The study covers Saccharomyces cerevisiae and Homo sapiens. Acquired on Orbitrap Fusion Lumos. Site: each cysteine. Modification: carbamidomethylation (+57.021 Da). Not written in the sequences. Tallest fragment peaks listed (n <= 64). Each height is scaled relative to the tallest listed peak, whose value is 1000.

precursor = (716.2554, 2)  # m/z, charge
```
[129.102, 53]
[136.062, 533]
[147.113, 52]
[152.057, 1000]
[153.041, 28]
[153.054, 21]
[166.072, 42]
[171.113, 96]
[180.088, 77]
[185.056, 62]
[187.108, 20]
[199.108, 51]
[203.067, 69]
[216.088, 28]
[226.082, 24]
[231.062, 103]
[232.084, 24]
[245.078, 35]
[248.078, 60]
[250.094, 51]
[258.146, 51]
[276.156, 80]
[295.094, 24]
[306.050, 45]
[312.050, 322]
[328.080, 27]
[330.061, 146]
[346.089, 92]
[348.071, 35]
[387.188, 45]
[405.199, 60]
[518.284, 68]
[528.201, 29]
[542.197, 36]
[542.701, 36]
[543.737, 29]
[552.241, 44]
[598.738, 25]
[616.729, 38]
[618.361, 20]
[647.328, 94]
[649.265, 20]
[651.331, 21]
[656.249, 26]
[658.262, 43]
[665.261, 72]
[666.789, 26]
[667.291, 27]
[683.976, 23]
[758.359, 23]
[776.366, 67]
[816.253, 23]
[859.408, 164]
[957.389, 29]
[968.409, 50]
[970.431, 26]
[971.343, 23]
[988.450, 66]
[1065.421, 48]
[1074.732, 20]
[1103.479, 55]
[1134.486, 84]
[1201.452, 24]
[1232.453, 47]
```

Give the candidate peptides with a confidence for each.
1. DDDET[Phospho]EELEEK, 99%

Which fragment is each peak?
- y1, 147.11
- y2, 276.16
- y3, 405.20
- y4, 518.28
- y5, 647.33
- y6, 776.37
- y7, 957.39
- y9, 1201.45
- b2, 231.06
- b3, 346.09
- y1-H2O, 129.10
- y2-H2O, 258.15
- y3-H2O, 387.19
- y6-H2O, 758.36
- y7-H3PO4, 859.41
- y8-H3PO4, 988.45
- y9-H3PO4, 1103.48
- y9-H3PO4(2+), 552.24
- b3-H2O, 328.08
- b7-H3PO4, 816.25
- a2, 203.07